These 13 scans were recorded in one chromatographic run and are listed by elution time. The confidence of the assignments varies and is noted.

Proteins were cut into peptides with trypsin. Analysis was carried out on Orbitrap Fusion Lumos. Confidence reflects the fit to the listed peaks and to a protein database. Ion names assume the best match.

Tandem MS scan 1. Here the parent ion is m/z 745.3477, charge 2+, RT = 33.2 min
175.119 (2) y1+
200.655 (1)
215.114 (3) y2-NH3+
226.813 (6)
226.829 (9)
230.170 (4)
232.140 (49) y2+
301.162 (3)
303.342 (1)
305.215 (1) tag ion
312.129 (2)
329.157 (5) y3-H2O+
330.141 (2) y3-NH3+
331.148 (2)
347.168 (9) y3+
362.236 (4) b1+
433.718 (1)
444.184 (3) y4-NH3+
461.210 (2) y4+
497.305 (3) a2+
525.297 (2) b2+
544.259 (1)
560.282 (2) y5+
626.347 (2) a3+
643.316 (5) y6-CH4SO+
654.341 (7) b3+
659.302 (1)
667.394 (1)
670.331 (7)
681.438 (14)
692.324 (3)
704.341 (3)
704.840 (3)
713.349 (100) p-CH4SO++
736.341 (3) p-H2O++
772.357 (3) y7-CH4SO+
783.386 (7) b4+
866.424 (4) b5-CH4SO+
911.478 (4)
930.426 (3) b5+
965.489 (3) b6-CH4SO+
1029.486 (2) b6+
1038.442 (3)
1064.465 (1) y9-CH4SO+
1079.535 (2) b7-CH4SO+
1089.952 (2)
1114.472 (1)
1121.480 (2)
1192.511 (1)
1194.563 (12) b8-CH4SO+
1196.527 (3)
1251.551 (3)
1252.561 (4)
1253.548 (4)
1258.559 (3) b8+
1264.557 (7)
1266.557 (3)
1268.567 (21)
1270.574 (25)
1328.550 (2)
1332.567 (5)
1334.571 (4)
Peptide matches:
- [TMTpro]-GYEEM[Oxidation]VNN[Deamidated]GR, secure, 99%
Formula: C55[13C]7H97N15[15N]2O23S
Theoretical neutral mass: 1488.6839 Da
Precursor mass error: -2.1 ppm
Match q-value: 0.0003
Neutral mass: 1488.681 Da

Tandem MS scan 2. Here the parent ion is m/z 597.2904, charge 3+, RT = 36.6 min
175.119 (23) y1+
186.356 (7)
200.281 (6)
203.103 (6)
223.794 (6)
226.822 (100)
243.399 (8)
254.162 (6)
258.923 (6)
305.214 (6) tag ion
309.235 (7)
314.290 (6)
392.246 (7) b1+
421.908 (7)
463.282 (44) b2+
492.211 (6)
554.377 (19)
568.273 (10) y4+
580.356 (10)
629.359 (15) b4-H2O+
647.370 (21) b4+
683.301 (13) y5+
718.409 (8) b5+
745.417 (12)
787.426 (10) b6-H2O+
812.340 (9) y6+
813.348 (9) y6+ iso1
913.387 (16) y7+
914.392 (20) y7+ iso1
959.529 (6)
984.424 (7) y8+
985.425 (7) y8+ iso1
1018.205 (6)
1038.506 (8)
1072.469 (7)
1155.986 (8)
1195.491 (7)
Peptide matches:
- [TMTpro]-SAPSASATEDETYR with an M+1 precursor, secure, 99%
Formula: C68[13C]7H118N18[15N]2O30
Theoretical neutral mass: 1787.8498 Da
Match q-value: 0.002
Organism: Bdellovibrio bacteriovorus
Neutral mass: 1788.849 Da (M+1 peak)

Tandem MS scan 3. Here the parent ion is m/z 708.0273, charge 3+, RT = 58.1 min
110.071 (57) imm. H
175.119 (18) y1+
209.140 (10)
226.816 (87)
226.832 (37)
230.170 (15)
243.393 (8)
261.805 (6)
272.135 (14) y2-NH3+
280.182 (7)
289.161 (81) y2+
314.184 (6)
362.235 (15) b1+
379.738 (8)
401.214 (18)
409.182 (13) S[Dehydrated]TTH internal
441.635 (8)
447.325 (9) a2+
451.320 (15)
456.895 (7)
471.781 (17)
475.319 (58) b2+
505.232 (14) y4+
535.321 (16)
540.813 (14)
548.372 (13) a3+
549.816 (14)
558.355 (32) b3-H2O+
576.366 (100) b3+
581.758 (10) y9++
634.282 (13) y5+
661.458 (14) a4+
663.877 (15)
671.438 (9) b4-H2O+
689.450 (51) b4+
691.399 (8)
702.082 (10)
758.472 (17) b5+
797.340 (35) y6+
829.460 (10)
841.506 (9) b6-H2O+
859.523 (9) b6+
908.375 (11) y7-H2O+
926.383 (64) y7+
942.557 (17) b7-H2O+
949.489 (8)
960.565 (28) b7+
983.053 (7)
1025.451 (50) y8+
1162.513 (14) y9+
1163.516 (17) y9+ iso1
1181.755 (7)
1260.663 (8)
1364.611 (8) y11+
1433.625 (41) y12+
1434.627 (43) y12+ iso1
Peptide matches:
- [TMTpro]-GITIS[Dehydrated]TTHVEYETDNR, probable, 85%
Formula: C85[13C]7H145N23[15N]2O32
Theoretical neutral mass: 2121.0663 Da
Precursor mass error: -2.9 ppm
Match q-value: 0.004
Organism: Bdellovibrio bacteriovorus
Neutral mass: 2121.060 Da

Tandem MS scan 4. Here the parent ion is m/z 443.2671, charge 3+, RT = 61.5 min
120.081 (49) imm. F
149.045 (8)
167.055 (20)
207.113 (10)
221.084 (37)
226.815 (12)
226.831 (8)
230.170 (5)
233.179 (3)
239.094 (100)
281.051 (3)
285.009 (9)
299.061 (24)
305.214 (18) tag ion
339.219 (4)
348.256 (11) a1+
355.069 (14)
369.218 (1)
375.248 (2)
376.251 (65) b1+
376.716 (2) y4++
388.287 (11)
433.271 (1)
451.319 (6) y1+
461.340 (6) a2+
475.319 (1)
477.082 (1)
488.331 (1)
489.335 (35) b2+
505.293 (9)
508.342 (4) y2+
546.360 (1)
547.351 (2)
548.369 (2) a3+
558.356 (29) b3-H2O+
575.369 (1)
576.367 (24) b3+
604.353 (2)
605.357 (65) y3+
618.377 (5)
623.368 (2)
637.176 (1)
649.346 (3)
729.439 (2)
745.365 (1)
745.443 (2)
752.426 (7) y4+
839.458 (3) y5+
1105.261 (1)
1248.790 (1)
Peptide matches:
- [TMTpro]-AISFD[Dehydrated]GK[TMTpro], probable, 90%
Formula: C49[13C]14H100N10[15N]4O16
Theoretical neutral mass: 1326.7793 Da
Precursor mass error: +0.1 ppm
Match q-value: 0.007
Organism: Bdellovibrio bacteriovorus
Neutral mass: 1326.779 Da

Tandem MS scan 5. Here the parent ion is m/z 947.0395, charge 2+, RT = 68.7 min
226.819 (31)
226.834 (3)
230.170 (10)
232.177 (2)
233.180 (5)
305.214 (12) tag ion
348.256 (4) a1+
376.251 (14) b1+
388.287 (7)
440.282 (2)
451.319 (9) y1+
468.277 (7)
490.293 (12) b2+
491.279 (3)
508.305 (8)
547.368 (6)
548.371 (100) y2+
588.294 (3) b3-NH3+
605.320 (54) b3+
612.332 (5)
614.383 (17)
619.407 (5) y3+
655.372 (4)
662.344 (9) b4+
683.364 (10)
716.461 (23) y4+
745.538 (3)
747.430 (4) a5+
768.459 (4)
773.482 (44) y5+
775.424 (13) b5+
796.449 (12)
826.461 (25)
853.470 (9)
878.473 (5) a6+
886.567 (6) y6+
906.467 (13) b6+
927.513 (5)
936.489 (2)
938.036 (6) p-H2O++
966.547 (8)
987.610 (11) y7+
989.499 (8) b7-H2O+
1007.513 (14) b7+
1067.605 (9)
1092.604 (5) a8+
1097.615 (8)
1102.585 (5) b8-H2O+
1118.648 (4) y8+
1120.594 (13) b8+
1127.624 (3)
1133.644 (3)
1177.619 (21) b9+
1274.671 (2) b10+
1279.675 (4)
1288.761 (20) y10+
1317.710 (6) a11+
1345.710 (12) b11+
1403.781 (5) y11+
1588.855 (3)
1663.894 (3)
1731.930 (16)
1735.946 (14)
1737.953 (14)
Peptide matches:
- [TMTpro]-ANN[Deamidated]GLMTLGPAPK[TMTpro], secure, 99%
Formula: C71[13C]14H143N17[15N]4O24S
Theoretical neutral mass: 1892.0687 Da
Precursor mass error: -2.2 ppm
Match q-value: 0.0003
Organism: Bdellovibrio bacteriovorus
Neutral mass: 1892.064 Da

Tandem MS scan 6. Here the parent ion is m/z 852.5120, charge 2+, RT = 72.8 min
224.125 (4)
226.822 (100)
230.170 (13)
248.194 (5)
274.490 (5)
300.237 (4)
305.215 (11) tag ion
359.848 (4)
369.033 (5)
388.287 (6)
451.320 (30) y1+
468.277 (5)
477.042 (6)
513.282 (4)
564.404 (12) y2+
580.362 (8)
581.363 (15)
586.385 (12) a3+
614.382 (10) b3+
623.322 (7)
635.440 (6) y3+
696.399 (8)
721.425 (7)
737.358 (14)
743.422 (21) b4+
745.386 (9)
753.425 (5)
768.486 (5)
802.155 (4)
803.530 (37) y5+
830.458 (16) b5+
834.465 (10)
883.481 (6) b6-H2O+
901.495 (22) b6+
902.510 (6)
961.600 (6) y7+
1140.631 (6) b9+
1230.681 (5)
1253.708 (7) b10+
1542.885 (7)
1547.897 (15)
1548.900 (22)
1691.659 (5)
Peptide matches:
- [TMTpro]-D[Dehydrated]LVESAPAALK[TMTpro], probable, 85%
Formula: C65[13C]14H132N14[15N]4O22
Theoretical neutral mass: 1703.0115 Da
Precursor mass error: -1.2 ppm
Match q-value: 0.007
Neutral mass: 1703.009 Da

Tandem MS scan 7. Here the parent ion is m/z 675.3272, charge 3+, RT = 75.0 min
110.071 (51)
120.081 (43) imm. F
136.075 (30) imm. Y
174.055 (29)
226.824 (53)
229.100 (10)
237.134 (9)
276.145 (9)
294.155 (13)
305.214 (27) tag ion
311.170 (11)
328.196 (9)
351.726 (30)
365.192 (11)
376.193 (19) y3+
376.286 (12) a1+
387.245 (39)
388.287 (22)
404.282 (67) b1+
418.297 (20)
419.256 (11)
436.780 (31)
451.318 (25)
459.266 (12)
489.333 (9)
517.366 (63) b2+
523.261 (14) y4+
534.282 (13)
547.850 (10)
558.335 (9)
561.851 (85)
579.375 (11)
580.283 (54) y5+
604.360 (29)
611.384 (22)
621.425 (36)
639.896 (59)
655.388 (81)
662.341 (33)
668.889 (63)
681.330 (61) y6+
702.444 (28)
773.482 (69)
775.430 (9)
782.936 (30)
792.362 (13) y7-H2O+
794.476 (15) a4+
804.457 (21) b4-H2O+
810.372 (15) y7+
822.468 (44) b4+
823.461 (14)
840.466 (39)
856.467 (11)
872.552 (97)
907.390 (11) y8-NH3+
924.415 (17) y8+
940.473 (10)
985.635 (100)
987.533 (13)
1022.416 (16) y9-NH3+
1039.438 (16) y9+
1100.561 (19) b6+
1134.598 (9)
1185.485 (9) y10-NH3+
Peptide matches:
- [TMTpro]-VLSW[Dioxidation]YDNETGFSNR, probable, 90%
Formula: C83[13C]7H131N21[15N]2O30
Theoretical neutral mass: 2022.9608 Da
Precursor mass error: -0.5 ppm
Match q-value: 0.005
Organism: Bdellovibrio bacteriovorus
Neutral mass: 2022.960 Da

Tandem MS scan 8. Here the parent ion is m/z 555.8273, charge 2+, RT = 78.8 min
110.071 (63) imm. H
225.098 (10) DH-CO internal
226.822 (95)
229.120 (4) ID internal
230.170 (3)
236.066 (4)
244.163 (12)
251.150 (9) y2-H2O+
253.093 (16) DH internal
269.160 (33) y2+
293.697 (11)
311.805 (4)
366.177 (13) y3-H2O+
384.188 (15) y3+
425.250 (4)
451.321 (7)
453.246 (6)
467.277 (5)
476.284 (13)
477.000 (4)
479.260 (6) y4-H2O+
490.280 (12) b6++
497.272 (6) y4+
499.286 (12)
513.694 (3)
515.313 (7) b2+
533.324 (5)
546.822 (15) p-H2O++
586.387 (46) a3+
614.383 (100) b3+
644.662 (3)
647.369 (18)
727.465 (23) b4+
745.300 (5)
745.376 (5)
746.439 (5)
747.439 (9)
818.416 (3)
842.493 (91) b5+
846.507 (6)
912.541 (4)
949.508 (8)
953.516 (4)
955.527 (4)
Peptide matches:
- [TMTpro]-D[Dehydrated]IVIDHL, probable, 85%
Formula: C45[13C]7H84N10[15N]2O14
Theoretical neutral mass: 1109.6405 Da
Precursor mass error: -0.5 ppm
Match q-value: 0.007
Organism: Bdellovibrio bacteriovorus
Neutral mass: 1109.640 Da

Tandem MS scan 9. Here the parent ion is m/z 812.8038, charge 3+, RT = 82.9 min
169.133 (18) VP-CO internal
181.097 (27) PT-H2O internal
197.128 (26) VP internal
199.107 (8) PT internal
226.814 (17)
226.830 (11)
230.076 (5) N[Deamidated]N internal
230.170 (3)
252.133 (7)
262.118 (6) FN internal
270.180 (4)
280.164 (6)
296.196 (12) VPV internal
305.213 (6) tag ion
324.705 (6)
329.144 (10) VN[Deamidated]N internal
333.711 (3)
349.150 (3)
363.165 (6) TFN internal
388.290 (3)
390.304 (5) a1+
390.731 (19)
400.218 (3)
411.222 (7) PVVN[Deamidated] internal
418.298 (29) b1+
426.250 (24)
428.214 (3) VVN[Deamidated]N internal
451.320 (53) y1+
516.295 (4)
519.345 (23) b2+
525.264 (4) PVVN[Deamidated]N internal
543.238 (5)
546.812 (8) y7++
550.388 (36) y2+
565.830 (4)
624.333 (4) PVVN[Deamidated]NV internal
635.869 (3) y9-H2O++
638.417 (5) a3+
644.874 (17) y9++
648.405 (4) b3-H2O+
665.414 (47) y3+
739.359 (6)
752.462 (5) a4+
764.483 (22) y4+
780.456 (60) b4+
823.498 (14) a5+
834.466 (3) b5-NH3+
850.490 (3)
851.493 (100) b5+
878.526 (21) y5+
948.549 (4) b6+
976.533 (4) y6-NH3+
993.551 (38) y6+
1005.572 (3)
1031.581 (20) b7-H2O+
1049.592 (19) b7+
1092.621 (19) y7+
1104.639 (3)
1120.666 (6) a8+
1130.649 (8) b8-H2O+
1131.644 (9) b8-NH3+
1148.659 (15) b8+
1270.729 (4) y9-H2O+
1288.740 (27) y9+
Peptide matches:
- [TMTpro]-ITFNAPTVPVVN[Deamidated]NVDVK[TMTpro], probable, 95%
Formula: C99[13C]14H184N22[15N]4O32
Theoretical neutral mass: 2435.3921 Da
Precursor mass error: -1.0 ppm
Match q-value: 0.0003
Neutral mass: 2435.390 Da

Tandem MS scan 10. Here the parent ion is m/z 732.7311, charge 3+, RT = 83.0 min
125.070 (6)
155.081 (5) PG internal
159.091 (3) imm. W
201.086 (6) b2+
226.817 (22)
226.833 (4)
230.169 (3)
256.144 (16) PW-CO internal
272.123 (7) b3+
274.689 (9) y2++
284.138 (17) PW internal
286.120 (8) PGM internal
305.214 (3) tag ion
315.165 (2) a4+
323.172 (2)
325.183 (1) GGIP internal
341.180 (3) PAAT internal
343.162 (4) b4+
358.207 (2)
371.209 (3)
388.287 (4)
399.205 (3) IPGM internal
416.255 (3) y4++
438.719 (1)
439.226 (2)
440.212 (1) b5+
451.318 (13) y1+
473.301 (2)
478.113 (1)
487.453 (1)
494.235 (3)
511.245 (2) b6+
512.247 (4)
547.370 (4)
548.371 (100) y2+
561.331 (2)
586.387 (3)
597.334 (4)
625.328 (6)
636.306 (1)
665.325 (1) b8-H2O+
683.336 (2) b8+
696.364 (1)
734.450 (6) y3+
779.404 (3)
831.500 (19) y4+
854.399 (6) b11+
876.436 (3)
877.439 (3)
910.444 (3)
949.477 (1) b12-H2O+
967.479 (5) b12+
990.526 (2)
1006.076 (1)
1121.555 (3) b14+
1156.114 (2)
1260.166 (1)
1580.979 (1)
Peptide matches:
- AEAAPAATGGGIPGMLPWPK[TMTpro], secure, 99%
Formula: C94[13C]7H159N23[15N]2O27S
Theoretical neutral mass: 2195.1734 Da
Precursor mass error: -0.9 ppm
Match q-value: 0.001
Neutral mass: 2195.171 Da

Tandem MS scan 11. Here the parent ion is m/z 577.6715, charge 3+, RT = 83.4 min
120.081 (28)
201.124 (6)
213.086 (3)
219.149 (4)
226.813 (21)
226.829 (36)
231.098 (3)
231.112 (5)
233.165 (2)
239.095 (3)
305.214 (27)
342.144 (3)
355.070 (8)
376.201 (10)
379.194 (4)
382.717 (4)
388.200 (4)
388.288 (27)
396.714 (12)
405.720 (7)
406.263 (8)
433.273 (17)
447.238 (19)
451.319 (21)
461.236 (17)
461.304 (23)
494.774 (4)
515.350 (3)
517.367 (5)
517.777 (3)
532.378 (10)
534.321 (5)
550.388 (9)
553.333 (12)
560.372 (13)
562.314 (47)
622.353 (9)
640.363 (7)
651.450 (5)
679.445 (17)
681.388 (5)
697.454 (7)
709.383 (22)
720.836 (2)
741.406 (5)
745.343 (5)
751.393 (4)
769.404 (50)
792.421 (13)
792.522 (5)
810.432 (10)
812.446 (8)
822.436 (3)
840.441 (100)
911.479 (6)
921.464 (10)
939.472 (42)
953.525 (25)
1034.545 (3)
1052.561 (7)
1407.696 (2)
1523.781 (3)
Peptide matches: unassigned
Neutral mass: 1729.993 Da

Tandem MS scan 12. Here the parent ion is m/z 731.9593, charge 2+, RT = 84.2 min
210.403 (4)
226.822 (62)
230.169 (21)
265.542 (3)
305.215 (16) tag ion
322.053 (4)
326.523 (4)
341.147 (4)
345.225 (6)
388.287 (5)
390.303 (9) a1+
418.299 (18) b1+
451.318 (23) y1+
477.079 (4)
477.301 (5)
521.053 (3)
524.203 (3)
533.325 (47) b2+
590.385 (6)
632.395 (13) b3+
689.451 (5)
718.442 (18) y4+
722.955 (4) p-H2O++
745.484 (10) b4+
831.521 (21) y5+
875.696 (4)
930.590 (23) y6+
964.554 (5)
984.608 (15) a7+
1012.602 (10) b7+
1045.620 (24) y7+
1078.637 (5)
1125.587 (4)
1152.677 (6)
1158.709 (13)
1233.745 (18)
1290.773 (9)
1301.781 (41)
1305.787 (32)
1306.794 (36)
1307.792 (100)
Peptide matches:
- [TMTpro]-LDVLD[Dehydrated]GLK[TMTpro], probable, 85%
Formula: C55[13C]14H117N11[15N]4O18
Theoretical neutral mass: 1461.9052 Da
Precursor mass error: -0.8 ppm
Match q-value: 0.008
Neutral mass: 1461.904 Da

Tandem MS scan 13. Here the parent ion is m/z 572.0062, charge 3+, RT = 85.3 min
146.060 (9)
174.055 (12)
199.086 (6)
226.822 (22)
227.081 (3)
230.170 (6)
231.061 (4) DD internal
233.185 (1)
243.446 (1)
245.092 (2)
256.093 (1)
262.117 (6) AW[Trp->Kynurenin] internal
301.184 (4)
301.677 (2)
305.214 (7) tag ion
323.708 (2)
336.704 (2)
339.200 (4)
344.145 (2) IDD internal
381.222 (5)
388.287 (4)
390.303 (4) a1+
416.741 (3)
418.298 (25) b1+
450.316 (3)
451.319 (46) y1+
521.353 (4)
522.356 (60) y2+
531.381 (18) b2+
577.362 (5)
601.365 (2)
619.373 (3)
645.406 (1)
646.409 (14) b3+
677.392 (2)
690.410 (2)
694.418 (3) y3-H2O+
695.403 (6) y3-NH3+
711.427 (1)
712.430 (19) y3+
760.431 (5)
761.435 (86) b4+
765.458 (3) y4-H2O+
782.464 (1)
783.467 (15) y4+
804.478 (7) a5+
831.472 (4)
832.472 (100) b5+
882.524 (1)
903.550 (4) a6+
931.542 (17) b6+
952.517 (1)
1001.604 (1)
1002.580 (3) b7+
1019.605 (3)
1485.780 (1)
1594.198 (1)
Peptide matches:
- [TMTpro]-LIDDAVAW[Trp->Kynurenin]AK[TMTpro], probable, 90%
Formula: C66[13C]14H130N14[15N]4O22
Theoretical neutral mass: 1712.9958 Da
Precursor mass error: +0.6 ppm
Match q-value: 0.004
Neutral mass: 1712.997 Da